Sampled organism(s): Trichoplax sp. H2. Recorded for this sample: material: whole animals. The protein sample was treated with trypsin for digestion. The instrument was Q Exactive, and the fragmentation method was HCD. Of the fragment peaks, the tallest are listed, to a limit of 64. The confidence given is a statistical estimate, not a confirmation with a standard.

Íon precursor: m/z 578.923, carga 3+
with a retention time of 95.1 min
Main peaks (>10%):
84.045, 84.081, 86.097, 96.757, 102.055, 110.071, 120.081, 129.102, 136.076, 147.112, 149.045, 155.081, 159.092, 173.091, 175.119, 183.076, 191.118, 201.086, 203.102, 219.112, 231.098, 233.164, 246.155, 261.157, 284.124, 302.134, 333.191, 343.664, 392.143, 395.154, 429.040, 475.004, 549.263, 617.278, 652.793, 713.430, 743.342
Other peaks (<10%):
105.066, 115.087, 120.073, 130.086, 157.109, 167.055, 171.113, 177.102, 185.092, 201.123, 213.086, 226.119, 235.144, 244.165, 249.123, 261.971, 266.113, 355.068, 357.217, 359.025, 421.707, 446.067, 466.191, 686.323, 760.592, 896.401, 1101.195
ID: EATEAFEDVGHSTDAR (confident, 99%)
Mods: none
Monoisotopic mass: 1733.7493 Da
Intensity explained: 54%
Bonds covered: 10 of 15
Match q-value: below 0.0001
Source protein: Cytochrome b5 (TRIADDRAFT_38183, B3S6U7)
Location: 56-71
Precursor neutral mass: 1733.747 Da
Residues the ladder does not order: E1-A2, F6-D8, S12-D14
Fragment ions: y1 at 175.119 | y2 at 246.155 | y5 at 549.263 | y6 at 686.323 | y6++ at 343.664 | y7 at 743.342 | y8++ at 421.707 | y11++ at 617.278 | y12++ at 652.793 | b2 at 201.086 | b3 at 302.134 | y1-H2O at 157.109 | b2-H2O at 183.076 | b3-H2O at 284.124 | a1 at 102.055 | a2 at 173.091 | AF-CO internal at 191.118 | TE-CO internal at 203.102 | TE-H2O internal at 213.086 | AF internal at 219.112 | TE internal at 231.098 | FED internal at 392.143 | immonium E-H2O at 84.045 | immonium H at 110.071 | immonium F at 120.081